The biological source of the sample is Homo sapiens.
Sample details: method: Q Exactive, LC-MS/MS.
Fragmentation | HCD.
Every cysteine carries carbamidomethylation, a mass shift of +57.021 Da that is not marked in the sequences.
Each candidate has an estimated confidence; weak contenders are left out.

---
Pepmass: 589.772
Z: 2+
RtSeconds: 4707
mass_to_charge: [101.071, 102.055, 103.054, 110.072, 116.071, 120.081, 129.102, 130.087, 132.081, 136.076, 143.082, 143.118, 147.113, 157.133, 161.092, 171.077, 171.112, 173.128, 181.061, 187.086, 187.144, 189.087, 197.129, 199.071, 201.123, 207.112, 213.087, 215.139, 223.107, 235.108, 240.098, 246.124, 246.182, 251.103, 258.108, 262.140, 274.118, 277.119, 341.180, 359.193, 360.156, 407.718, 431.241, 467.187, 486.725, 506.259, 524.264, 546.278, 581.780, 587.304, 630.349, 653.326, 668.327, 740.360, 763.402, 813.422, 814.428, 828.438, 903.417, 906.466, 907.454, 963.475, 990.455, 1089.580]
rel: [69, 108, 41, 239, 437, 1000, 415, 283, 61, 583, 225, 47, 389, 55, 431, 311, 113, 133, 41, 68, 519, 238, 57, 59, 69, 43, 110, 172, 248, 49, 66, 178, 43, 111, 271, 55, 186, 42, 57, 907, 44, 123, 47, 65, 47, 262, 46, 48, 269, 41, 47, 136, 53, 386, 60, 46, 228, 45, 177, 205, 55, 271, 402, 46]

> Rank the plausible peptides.
STSYSFFPDK - 0.99

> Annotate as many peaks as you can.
[(120.08, "immonium F"), (129.10, "y1-H2O"), (130.09, "y1-NH3"), (136.08, "immonium Y"), (147.11, "y1"), (161.09, "a2"), (171.08, "b2-H2O"), (189.09, "b2"), (207.11, "int. SF-CO"), (213.09, "int. PD"), (223.11, "int. SY-CO"), (235.11, "int. SF"), (251.10, "int. SY"), (258.11, "b3-H2O"), (262.14, "y2"), (341.18, "y3-H2O"), (359.19, "y3"), (360.16, "int. FPD"), (486.73, "y8-H2O 2+"), (506.26, "y4"), (653.33, "y5"), (740.36, "y6"), (903.42, "y7"), (990.46, "y8")]

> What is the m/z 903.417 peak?
Peak at m/z 903.417, assigned y7: the last 7 residues (YSFFPDK), charge 1+.